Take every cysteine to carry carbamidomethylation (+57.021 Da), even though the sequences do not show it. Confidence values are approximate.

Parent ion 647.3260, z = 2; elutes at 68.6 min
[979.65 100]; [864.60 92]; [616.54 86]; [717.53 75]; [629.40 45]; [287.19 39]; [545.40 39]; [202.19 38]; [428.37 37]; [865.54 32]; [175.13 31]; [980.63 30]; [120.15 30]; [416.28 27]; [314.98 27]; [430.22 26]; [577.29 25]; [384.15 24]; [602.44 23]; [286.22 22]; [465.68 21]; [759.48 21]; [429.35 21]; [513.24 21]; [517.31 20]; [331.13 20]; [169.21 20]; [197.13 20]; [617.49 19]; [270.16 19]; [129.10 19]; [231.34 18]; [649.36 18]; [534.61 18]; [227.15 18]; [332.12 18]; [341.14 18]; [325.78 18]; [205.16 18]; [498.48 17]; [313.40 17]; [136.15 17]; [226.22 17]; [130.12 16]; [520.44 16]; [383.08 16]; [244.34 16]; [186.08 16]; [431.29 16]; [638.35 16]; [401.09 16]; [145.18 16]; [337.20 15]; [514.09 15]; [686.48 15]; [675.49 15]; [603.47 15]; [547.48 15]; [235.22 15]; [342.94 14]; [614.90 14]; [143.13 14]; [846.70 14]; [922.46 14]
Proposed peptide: SGGLDFTAEQLR (prob. 0.99)
Elemental formula: C55H88N16O20; Monoisotopic mass: 1292.6361 Da; Explained intensity: 45%; Bond coverage: 9 of 11; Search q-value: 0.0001
Interpreted peaks: 120.15 (Imm-F), 145.18 (b2), 175.13 (y1), 202.19 (b3), 287.19 (a4), 416.28 (y3), 430.22 (b5), 545.40 (y4), 577.29 (b6), 616.54 (y5), 617.49 (y5+i), 638.35 (prec-H2O^2), 717.53 (y6), 864.60 (y7), 865.54 (y7+i), 979.65 (y8), 980.63 (y8+i)

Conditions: The peptides come from proteins digested with trypsin. Fragmentation used: HCD. Fragments were measured at unit resolution, so match them within 0.5 m/z.